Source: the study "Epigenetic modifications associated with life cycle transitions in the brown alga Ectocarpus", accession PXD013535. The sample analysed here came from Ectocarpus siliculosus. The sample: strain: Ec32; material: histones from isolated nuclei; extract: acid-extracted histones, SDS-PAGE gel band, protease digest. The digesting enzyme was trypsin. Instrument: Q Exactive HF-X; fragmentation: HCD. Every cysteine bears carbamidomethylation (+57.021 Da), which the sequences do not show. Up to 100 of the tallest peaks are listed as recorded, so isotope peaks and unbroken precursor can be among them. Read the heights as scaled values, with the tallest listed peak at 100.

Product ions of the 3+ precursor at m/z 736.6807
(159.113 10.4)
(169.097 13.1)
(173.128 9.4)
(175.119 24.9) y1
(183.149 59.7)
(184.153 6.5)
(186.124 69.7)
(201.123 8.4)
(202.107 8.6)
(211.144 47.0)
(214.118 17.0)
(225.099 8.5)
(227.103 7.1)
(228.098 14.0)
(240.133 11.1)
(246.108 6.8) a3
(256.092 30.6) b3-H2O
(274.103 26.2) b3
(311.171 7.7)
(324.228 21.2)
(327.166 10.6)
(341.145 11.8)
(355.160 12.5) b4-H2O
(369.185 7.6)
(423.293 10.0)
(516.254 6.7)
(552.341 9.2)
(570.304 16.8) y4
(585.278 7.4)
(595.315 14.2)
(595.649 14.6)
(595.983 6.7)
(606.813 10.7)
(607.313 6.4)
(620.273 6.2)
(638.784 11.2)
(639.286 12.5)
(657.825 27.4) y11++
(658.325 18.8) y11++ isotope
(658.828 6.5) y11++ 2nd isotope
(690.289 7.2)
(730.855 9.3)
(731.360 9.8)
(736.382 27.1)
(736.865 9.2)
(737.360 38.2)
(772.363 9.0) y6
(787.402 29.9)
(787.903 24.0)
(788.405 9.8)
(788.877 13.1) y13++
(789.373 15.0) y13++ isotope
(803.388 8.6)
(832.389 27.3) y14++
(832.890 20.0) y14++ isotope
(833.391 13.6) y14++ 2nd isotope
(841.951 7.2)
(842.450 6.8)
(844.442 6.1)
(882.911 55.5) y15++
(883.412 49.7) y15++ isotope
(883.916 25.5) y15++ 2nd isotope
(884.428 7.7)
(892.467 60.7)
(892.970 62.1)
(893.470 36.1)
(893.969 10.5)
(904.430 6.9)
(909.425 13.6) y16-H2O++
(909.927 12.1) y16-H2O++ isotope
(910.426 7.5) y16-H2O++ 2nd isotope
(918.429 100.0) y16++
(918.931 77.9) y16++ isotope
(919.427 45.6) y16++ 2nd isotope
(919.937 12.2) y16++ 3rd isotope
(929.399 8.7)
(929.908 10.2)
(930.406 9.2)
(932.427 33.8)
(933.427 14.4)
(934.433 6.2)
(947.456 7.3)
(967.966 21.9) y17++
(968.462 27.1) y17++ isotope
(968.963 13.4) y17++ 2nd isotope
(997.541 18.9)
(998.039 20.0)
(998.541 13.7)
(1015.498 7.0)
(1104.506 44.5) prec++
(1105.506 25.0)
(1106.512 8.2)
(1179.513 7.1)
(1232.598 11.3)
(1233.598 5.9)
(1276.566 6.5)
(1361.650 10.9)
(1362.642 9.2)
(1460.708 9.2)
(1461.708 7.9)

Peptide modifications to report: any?
Negative.

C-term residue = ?
It is arginine (R).

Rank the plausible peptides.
{"DGTVATSFDGRETVSDFTFR": "99%"}

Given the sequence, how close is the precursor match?
By calculation the m/z is 736.6783, which means an error of +3.2 ppm.

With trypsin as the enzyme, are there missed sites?
The missed-cleavage count is 1, with no cut after R11.

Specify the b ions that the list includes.
b3.